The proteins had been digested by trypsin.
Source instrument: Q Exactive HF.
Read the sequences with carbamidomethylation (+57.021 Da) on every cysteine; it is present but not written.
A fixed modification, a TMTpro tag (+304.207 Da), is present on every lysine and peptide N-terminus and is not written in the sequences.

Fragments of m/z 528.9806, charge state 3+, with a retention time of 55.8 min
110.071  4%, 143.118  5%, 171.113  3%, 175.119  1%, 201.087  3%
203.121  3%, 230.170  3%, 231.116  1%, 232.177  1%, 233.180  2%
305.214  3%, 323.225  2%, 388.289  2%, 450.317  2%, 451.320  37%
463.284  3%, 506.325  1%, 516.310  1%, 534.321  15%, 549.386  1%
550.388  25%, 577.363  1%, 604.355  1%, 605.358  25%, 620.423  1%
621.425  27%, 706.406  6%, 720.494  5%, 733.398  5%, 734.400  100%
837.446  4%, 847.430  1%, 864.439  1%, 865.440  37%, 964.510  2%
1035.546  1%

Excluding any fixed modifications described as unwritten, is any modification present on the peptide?
No reportable modification.

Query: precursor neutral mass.
Taking the proton mass 1.00728 off the m/z and then multiplying by 3 gives 1583.920 Da.

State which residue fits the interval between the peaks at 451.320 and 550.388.
They sit 99.068 apart, and that matches valine (V) (residue mass 99.068).

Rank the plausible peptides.
GTAAEMVAVK (prob. 99%)

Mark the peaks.
m/z 451.320: y1
m/z 550.388: y2
m/z 621.425: y3
m/z 720.494: y4
m/z 463.284: b2
m/z 534.321: b3
m/z 605.358: b4
m/z 734.400: b5
m/z 865.440: b6
m/z 964.510: b7
m/z 1035.546: b8
m/z 516.310: b3-H2O
m/z 847.430: b6-H2O
m/z 506.325: a3
m/z 577.363: a4
m/z 706.406: a5
m/z 837.446: a6
m/z 143.118: internal VA-CO
m/z 171.113: internal VA
m/z 201.087: internal AE
m/z 203.121: internal MV-CO
m/z 231.116: internal MV
m/z 305.214: intact tag

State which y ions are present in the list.
y1, y2, y3 and y4.

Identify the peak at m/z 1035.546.
The peak at m/z 1035.546 belongs to b8, i.e. the first 8 residues (GTAAEMVA), charge 1+.